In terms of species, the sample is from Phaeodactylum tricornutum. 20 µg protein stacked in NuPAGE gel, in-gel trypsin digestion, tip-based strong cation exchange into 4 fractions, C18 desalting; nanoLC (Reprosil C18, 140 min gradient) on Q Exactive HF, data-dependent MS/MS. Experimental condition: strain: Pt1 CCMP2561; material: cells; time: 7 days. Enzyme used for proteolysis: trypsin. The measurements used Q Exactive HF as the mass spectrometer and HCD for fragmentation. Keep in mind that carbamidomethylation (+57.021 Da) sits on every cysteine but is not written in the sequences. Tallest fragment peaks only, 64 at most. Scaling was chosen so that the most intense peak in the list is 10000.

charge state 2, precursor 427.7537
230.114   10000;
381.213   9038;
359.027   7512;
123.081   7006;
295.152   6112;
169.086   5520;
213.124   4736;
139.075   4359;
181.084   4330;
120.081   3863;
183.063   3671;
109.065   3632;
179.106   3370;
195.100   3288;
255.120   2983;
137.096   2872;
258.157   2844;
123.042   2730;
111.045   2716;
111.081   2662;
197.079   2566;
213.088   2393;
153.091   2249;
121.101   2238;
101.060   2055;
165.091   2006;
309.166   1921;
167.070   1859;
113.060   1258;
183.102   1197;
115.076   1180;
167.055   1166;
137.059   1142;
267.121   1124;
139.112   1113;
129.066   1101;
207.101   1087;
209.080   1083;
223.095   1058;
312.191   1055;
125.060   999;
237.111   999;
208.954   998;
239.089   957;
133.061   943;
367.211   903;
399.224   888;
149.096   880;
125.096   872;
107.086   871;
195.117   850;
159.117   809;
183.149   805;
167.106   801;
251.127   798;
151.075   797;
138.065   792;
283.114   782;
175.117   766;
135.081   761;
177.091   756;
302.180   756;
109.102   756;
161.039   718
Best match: (ac)-LGVSLIPN
Est. probability: 0.85
Other possibilities: none close
Explained intensity: 20% | Cleavages seen: 5 of 7 | Neutral mass: 853.493 Da | Order not shown by the fragments: L1-G2
Fragment assignments:
- 133.061: y1
- 230.114: y2
- 213.124: b2
- 312.191: b3
- 399.224: b4
- 213.088: y2-NH3
- 381.213: b4-H2O